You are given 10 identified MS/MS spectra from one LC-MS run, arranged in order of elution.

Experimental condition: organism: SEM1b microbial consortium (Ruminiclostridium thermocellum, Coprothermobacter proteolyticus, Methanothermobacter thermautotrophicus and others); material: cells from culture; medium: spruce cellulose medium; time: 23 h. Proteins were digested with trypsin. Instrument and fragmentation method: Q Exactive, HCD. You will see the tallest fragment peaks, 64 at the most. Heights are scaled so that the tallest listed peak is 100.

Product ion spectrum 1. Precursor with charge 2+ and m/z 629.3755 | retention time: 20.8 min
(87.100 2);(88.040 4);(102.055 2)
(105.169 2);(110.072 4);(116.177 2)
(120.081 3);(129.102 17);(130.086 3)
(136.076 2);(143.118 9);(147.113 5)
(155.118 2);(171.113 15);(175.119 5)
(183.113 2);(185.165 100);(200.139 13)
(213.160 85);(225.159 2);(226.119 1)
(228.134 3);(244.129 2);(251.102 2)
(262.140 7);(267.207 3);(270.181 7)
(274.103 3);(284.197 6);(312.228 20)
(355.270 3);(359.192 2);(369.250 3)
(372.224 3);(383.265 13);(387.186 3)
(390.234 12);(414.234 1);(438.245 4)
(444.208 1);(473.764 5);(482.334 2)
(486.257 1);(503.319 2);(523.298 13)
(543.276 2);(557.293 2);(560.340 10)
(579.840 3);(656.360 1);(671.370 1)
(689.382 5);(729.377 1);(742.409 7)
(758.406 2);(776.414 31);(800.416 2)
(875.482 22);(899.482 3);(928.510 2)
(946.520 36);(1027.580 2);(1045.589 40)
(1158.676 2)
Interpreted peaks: 147.11 is y1 +K, 262.14 is y2 +D, 390.23 is y3 +K, 503.32 is y4 +I, 560.34 is y5 +G, 689.38 is y6 +E, 776.41 is y7 +S, 875.48 is y8 +V, 438.25 is y8^2, 946.52 is y9 +A, 473.76 is y9^2, 1045.59 is y10 +V, 523.30 is y10^2, 1158.68 is y11 +I, 579.84 is y11^2, 213.16 is b2 +VI, 312.23 is b3 +V, 383.27 is b4 +A, 482.33 is b5 +V, 129.10 is y1-18, 130.09 is y1-17, 244.13 is y2-18, 372.22 is y3-18, 671.37 is y6-18, 758.41 is y7-18, 928.51 is y9-18, 1027.58 is y10-18, 185.17 is a2, 355.27 is a4, 143.12 is internal VA-28, 171.11 is internal VA, 270.18 is internal VAV, 274.10 is internal SEG, 284.20 is internal IVA, 387.19 is internal AVSE, 414.23 is internal GIKD, 88.04 is imm. D, 102.06 is imm. E
Proposed peptides:
  VIVAVSEGIKDK	99%

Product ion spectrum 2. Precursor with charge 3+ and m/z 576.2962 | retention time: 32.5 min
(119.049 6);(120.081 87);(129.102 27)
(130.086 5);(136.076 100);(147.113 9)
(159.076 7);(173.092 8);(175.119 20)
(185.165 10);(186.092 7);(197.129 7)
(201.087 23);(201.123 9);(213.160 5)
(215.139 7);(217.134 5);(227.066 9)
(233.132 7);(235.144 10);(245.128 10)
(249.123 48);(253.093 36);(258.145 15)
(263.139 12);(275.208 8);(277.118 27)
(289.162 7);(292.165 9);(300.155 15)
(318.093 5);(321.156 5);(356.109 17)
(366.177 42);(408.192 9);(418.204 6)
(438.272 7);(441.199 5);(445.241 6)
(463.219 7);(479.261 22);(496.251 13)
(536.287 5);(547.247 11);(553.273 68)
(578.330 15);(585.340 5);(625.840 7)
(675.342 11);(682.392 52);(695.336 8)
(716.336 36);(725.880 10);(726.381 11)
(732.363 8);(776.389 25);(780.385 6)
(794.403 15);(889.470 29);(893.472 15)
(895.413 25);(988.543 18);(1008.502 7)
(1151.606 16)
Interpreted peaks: 175.12 is y1 +R, 289.16 is y3 +GG, 418.20 is y4 +E, 547.25 is y5 +E, 675.34 is y6 +K, 776.39 is y7 +T, 889.47 is y8 +L, 445.24 is y8^2, 988.54 is y9 +V, 1151.61 is y10 +Y, 625.84 is y11^2 +V, 725.88 is y13^2 +AE, 277.12 is b2 +FE, 249.12 is a2, 300.16 is internal AEV, 463.22 is internal AEVY, 120.08 is imm. F, 136.08 is imm. Y, 726.38 is y13^2 13C
Proposed peptides:
  FEAEVYVLTKEEGGR	99%

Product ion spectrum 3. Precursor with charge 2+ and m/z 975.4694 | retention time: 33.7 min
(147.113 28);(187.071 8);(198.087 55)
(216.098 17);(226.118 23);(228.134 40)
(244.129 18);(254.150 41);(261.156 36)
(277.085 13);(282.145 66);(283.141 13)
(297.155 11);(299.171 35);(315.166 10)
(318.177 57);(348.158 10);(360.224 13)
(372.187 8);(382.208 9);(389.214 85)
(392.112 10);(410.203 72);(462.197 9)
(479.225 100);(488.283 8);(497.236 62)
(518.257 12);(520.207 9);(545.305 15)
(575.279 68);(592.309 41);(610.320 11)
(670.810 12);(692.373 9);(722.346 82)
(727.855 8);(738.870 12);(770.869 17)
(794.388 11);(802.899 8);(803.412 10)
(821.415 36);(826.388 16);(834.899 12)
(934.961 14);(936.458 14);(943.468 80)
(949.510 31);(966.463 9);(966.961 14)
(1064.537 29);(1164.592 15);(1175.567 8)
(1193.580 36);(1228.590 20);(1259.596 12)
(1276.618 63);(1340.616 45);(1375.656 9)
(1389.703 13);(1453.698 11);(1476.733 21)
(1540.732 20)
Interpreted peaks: 147.11 is y1 +K, 261.16 is y2 +N, 318.18 is y3 +G, 389.21 is y4 +A, 518.26 is y5 +E, 575.28 is y6 +G, 722.35 is y7 +F, 821.42 is y8 +V, 949.51 is y9 +K, 1064.54 is y10 +D, 1193.58 is y11 +E, 1340.62 is y12 +M(+15.99), 670.81 is y12^2, 1453.70 is y13 +I, 1540.73 is y14 +S, 770.87 is y14^2, 834.90 is y15^2 +Q, 282.15 is b3 +(-17.03)-QAV, 410.20 is b4 +Q, 497.24 is b5 +S, 610.32 is b6 +I, 1228.59 is b11, 1375.66 is b12 +F, 244.13 is y2-17, 372.19 is y4-17, 803.41 is y8-18, 1175.57 is y11-18, 1276.62 is y12-64, 1389.70 is y13-64, 1476.73 is y14-64, 738.87 is y14-64^2, 802.90 is y15-64^2, 826.39 is y15-17^2, 479.23 is b5-18, 592.31 is b6-18, 1164.59 is b11-64, 254.15 is a3, 382.21 is a4, 943.47 is parent-64^2, 966.46 is parent-18^2, 966.96 is parent-17^2, 187.07 is internal GE, 198.09 is internal QS-18, 216.10 is internal QS, 228.13 is internal VQ, 277.09 is internal M(+15.99)E, 297.16 is internal VQS-18, 299.17 is internal AVQ, 315.17 is internal VQS, 348.16 is internal SIM(+15.99), 392.11 is internal M(+15.99)ED, 520.21 is internal M(+15.99)EDK
Proposed peptides:
  (-17.03)-QAVQSIM(+15.99)EDKVFGEAGNK	99%

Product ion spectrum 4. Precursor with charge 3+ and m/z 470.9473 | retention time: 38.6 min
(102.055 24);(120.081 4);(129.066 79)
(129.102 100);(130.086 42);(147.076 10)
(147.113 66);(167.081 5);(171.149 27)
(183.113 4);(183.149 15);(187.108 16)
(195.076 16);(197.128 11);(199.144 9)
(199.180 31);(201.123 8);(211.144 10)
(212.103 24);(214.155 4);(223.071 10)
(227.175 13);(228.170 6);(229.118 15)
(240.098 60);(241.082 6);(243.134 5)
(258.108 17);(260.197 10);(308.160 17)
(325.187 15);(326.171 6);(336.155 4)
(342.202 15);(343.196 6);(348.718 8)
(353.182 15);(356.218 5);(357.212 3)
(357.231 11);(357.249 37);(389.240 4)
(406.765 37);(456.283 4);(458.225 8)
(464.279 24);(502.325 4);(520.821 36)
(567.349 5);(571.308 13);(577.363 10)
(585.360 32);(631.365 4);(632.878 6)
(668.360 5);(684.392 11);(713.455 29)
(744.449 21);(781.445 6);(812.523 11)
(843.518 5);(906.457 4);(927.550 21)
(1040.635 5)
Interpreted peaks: 147.11 is y1 +K, 260.20 is y2 +I, 357.25 is y3 +P, 585.36 is y5 +DL, 713.46 is y6 +K, 357.23 is y6^2, 812.52 is y7 +V, 406.77 is y7^2, 927.55 is y8 +D, 464.28 is y8^2, 1040.64 is y9 +L, 520.82 is y9^2, 577.36 is y10^2 +I, 258.11 is b2 +EQ, 129.10 is y1-18, 130.09 is y1-17, 567.35 is y5-18, 348.72 is y6-17^2, 632.88 is y11-17^2, 240.10 is b2-18, 241.08 is b2-17, 353.18 is b3-18, 102.06 is a1, 343.20 is a3, 183.15 is internal LP-28, 199.18 is internal IL-28, 201.12 is internal LD-28, 211.14 is internal LP, 227.18 is internal IL, 228.17 is internal VK, 229.12 is internal LD, 326.17 is internal DLP, 342.20 is internal ILD, 357.21 is internal KDL, 456.28 is internal LDVK, 458.23 is internal DVKD
Proposed peptides:
  EQILDVKDLPIK	99%

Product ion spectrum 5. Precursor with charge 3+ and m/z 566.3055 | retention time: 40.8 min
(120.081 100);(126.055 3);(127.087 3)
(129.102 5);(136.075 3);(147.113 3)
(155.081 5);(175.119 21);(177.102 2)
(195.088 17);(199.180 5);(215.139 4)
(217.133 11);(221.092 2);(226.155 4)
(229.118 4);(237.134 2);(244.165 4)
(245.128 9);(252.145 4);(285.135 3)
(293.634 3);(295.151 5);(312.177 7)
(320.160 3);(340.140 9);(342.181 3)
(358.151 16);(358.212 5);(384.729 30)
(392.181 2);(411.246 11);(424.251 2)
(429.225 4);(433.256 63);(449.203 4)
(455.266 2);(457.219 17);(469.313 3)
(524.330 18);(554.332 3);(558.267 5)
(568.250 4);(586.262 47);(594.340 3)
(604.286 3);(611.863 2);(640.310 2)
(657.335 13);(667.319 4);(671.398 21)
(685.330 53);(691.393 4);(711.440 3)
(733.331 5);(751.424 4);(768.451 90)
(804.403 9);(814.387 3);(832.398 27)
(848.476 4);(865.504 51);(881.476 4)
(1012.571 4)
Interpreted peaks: 175.12 is y1 +R, 312.18 is y2 +H, 411.25 is y3 +V, 524.33 is y4 +L, 671.40 is y5 +F, 768.45 is y6 +P, 384.73 is y6^2, 865.50 is y7 +P, 433.26 is y7^2, 1012.57 is y8 +F, 195.09 is b2 +HG, 358.15 is b3 +Y, 457.22 is b4 +V, 586.26 is b5 +E, 293.63 is b5^2, 685.33 is b6 +V, 832.40 is b7 +F, 295.15 is y2-17, 751.42 is y6-17, 848.48 is y7-17, 340.14 is b3-18, 568.25 is b5-18, 667.32 is b6-18, 814.39 is b7-18, 429.23 is a4, 558.27 is a5, 657.34 is a6, 804.40 is a7, 217.13 is internal FP-28, 221.09 is internal GY, 229.12 is internal VE, 237.13 is internal VH, 245.13 is internal FP, 320.16 is internal GYV, 342.18 is internal FPP, 358.21 is internal PFL, 392.18 is internal YVE, 449.20 is internal GYVE, 455.27 is internal PPFL, 554.33 is internal PPFLV, 594.34 is internal PFLVH, 691.39 is internal PPFLVH, 120.08 is imm. F, 136.08 is imm. Y
Proposed peptides:
  HGYVEVFPPFLVHR	99%

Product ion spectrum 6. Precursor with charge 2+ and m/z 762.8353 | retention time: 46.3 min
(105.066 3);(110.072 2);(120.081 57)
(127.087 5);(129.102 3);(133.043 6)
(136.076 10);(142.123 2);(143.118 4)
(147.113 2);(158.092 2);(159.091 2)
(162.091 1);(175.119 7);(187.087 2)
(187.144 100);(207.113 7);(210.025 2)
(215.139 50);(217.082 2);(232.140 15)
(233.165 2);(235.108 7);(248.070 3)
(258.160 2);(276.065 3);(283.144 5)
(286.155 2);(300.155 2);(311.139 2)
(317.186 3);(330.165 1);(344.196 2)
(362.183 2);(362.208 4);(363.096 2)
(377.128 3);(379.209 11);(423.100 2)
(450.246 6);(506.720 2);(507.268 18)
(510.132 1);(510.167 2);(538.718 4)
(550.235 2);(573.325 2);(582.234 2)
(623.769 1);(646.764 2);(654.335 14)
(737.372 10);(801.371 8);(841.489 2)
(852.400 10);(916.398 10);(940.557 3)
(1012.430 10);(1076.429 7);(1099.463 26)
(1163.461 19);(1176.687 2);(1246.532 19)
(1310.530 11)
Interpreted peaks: 175.12 is y1 +R, 232.14 is y2 +G, 379.21 is y3 +F, 450.25 is y4 +A, 507.27 is y5 +G, 654.34 is y6 +F, 801.37 is y7 +M(+15.99), 916.40 is y8 +D, 1076.43 is y9 +C(+57.02), 538.72 is y9^2, 1163.46 is y10 +S, 582.23 is y10^2, 1310.53 is y11 +F, 215.14 is b2 +TL, 362.21 is b3 +F, 158.09 is y1-17, 362.18 is y3-17, 737.37 is y7-64, 852.40 is y8-64, 1012.43 is y9-64, 506.72 is y9-64^2, 1099.46 is y10-64, 550.24 is y10-64^2, 1246.53 is y11-64, 646.76 is y11-18^2, 344.20 is b3-18, 187.14 is a2, 207.11 is internal FS-28, 235.11 is internal FS, 248.07 is internal SC(+57.02), 276.07 is internal C(+57.02)D, 363.10 is internal SC(+57.02)D, 423.10 is internal C(+57.02)DM(+15.99), 510.13 is internal SC(+57.02)DM(+15.99), 510.17 is internal FSC(+57.02)D, 120.08 is imm. F, 133.04 is imm. C(cam)
Proposed peptides:
  TLFSC(+57.02)DM(+15.99)FGAFGR	99%

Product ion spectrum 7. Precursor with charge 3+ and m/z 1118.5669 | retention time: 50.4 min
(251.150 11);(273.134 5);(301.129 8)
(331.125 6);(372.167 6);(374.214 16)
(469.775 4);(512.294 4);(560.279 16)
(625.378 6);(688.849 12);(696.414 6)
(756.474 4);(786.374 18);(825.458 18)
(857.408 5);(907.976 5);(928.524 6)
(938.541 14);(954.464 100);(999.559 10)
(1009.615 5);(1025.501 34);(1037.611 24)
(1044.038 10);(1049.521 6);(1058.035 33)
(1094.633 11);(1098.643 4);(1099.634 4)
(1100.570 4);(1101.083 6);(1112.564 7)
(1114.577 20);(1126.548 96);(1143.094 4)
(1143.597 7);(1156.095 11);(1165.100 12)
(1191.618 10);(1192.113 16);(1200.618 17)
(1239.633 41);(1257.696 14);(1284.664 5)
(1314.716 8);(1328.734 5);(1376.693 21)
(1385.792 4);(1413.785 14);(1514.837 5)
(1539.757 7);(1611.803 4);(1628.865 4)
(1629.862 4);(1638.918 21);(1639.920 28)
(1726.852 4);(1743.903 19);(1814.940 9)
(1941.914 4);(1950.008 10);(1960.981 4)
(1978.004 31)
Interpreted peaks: 374.21 is y4, 560.28 is y6 +GE, 786.37 is y8 +PE, 857.41 is y9 +A, 954.46 is y10 +P, 1025.50 is y11 +A, 1126.55 is y12 +T, 1239.63 is y13 +I, 1376.69 is y14 +H, 688.85 is y14^2, 1539.76 is y15 +Y, 512.29 is b5, 625.38 is b6 +L, 696.41 is b7 +A, 825.46 is b8 +E, 938.54 is b9 +I, 469.78 is b9^2, 1037.61 is b10 +V, 1094.63 is b11 +G, 1257.70 is b12 +Y, 1314.72 is b13 +G, 1413.79 is b14 +V, 1514.84 is b15 +T, 1628.87 is b16 +N, 1743.90 is b17 +D, 1814.94 is b18 +A, 907.98 is b18^2, 1978.00 is b19 +Y, 1058.04 is b20^2 +H, 1114.58 is b21^2 +I, 1165.10 is b22^2 +T, 1200.62 is b23^2 +A, 1284.66 is b25^2 +PA, 1960.98 is b19-17, 1049.52 is b20-17^2, 1156.10 is b22-18^2, 1191.62 is b23-18^2, 1192.11 is b23-17^2, 1009.62 is a10, 1385.79 is a14, 1950.01 is a19, 1112.56 is parent-18^3, 251.15 is internal HI, 273.13 is internal YH-28, 301.13 is internal YH, 331.13 is internal TND, 372.17 is internal AYH, 1629.86 is b16 13C
Proposed peptides:
  RGANILAEIVGYGVTNDAYHITAPAPEGEGAAR	99%

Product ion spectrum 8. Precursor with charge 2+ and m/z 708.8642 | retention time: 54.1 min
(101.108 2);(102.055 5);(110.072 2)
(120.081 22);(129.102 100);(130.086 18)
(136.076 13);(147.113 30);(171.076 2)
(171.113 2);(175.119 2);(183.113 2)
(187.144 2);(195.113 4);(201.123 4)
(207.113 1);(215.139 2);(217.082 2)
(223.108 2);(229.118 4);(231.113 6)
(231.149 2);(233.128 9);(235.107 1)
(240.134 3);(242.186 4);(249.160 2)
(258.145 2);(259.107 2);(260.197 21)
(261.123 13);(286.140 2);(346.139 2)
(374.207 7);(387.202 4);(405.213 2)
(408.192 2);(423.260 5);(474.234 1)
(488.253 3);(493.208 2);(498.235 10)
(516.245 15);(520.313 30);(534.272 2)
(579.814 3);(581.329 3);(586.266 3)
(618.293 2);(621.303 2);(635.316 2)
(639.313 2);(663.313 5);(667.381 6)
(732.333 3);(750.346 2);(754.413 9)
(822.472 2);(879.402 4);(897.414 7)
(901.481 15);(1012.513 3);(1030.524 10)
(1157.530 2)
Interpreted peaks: 147.11 is y1 +K, 260.20 is y2 +L, 423.26 is y3 +Y, 520.31 is y4 +P, 667.38 is y5 +F, 754.41 is y6 +S, 901.48 is y7 +F, 1030.52 is y8 +E, 579.81 is y9^2 +K, 259.11 is b2 +(-17.03)-QF, 387.20 is b3 +K, 516.25 is b4 +E, 663.31 is b5 +F, 750.35 is b6 +S, 897.41 is b7 +F, 1157.53 is b9 +PY, 129.10 is y1-18, 130.09 is y1-17, 242.19 is y2-18, 1012.51 is y8-18, 498.24 is b4-18, 732.33 is b6-18, 879.40 is b7-18, 231.11 is a2, 488.25 is a4, 635.32 is a5, 207.11 is internal FS-28, 233.13 is internal PY-28, 235.11 is internal FS, 240.13 is internal KE-18, 258.15 is internal KE, 261.12 is internal PY, 374.21 is internal PYL, 405.21 is internal FKE, 408.19 is internal FPY, 101.11 is imm. K, 102.06 is imm. E, 120.08 is imm. F, 136.08 is imm. Y
Proposed peptides:
  (-17.03)-QFKEFSFPYLK	99%

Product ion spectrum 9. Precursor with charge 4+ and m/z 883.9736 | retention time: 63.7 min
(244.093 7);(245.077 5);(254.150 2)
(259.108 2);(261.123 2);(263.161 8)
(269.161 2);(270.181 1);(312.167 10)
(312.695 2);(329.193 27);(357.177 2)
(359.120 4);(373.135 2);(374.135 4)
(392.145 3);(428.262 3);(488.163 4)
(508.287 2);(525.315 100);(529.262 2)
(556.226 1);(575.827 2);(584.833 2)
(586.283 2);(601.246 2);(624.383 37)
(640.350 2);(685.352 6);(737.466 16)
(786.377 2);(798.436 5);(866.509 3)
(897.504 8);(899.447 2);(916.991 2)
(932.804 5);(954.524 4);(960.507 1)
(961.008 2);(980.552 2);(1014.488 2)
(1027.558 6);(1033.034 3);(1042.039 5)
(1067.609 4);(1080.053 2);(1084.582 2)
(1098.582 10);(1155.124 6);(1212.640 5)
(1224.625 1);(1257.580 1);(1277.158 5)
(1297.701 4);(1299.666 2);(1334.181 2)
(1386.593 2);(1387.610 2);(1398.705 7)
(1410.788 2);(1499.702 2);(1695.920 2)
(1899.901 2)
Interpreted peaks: 329.19 is y3 +PGR, 428.26 is y4 +V, 525.32 is y5 +P, 263.16 is y5^2, 624.38 is y6 +V, 312.70 is y6^2, 737.47 is y7 +I, 866.51 is y8 +E, 980.55 is y9 +N, 1224.63 is y11 +DE, 529.26 is b5, 586.28 is b6 +G, 685.35 is b7 +V, 798.44 is b8 +L, 897.50 is b9 +V, 954.52 is b10 +G, 1067.61 is b11 +L, 584.83 is b12^2 +T, 1297.70 is b13 +E, 1410.79 is b14 +I, 1695.92 is b17 +GEV, 916.99 is b18^2 +H, 960.51 is b19^2 +S, 1042.04 is b20^2 +Y, 1098.58 is b21^2 +I, 1155.12 is b22^2 +I, 1212.64 is b23^2 +D, 1277.16 is b24^2 +E, 1334.18 is b25^2 +N, 1398.71 is b26^2 +E, 932.80 is b26^3, 312.17 is y3-17, 508.29 is y5-17, 575.83 is b12-18^2, 640.35 is b13-18^2, 1033.03 is b20-18^2, 244.09 is internal EN, 245.08 is internal DE, 254.15 is internal VPG, 270.18 is internal GVL, 357.18 is internal NEI, 359.12 is internal DEN, 373.14 is internal ENE, 488.16 is internal DENE, 961.01 is b19^2 13C
Proposed peptides:
  DLDGKGVLVGLTEIGEVHSYIIDENEIVPVPGR	99%

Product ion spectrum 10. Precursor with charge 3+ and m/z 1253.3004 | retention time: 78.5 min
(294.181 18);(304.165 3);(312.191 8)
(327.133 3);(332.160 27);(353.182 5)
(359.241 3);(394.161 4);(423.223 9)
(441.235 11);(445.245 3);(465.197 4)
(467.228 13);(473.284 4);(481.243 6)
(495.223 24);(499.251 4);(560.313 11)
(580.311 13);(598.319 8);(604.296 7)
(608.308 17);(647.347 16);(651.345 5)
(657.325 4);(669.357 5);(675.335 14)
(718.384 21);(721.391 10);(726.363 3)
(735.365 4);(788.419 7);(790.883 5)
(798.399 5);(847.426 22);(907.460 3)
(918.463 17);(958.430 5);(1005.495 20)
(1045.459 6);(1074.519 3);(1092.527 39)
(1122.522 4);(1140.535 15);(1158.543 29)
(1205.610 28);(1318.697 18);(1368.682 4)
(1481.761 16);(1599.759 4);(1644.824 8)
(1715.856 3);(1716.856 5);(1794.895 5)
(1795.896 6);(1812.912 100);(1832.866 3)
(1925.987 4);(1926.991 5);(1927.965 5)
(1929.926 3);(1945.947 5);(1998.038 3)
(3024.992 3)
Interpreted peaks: 359.24 is y3 +LAR, 473.28 is y4 +N, 560.31 is y5 +S, 647.35 is y6 +S, 718.38 is y7 +A, 847.43 is y8 +E, 918.46 is y9 +A, 1005.50 is y10 +S, 1092.53 is y11 +S, 1205.61 is y12 +I, 1318.70 is y13 +I, 1481.76 is y14 +Y, 1644.82 is y15 +Y, 1715.86 is y16 +A, 1812.91 is y17 +P, 1925.99 is y18 +I, 499.25 is b5, 598.32 is b6 +V, 669.36 is b7 +A, 798.40 is b8 +E, 958.43 is b9 +C(+57.02), 1045.46 is b10 +S, 1158.54 is b11 +L, 1368.68 is b13 +PL, 1832.87 is b17, 1945.95 is b18 +I, 1074.52 is y11-18, 1794.90 is y17-18, 1795.90 is y17-17, 353.18 is b4-18, 481.24 is b5-18, 580.31 is b6-18, 651.35 is b7-18, 1140.54 is b11-18, 294.18 is internal PLT-18, 312.19 is internal PLT, 327.13 is internal YY, 332.16 is internal PAY, 394.16 is internal TEY, 441.24 is internal PLTE, 445.25 is internal YAIP, 465.20 is internal TEYA, 495.22 is internal PAYY, 604.30 is internal PLTEY, 608.31 is internal PAYYI, 675.34 is internal PLTEYA, 721.39 is internal PAYYII, 1716.86 is y16 13C, 1926.99 is y18 13C
Proposed peptides:
  ELGAQVAEC(+57.02)SLPLTEYAIPAYYIISSAEASSNLAR	99%